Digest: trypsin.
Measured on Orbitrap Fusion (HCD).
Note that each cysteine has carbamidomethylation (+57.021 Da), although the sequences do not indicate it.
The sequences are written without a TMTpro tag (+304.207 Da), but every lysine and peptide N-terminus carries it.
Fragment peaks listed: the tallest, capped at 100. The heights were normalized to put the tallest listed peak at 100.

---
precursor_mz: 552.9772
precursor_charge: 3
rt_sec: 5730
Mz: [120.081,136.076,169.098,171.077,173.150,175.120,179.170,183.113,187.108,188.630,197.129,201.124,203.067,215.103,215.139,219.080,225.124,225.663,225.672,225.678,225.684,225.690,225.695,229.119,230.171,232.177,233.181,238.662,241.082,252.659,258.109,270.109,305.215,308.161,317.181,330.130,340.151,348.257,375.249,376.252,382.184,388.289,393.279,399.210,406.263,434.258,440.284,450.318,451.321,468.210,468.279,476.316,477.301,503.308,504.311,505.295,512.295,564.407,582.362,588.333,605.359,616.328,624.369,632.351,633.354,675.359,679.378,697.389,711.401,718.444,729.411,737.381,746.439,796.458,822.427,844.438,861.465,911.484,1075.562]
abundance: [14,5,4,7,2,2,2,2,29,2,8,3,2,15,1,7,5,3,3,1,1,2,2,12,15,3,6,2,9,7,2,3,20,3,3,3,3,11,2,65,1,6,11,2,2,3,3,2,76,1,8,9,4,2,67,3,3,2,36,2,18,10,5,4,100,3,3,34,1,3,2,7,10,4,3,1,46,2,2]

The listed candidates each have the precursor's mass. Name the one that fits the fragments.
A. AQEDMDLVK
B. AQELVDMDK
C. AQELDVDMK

Answer: C
Ion matches (b and y): 4 for A, 7 for B and 11 for C.

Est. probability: 0.99
Peak labels: 451.321 y(1)+ | 582.362 y(2)+ | 697.389 y(3)+ | 796.458 y(4)+ | 911.484 y(5)+ | 376.252 b(1)+ | 504.311 b(2)+ | 633.354 b(3)+ | 746.439 b(4)+ | 861.465 b(5)+ | 1075.562 b(7)+ | 679.378 y(3)-H2O+ | 616.328 b(3)-NH3+ | 729.411 b(4)-NH3+ | 844.438 b(5)-NH3+ | 348.257 a(1)+ | 476.316 a(2)+ | 605.359 a(3)+ | 718.444 a(4)+ | 187.108 int. DV-CO | 201.124 int. LD-CO | 215.103 int. DV | 229.119 int. LD | 258.109 int. QE | 330.130 int. DVD | 305.215 intact tag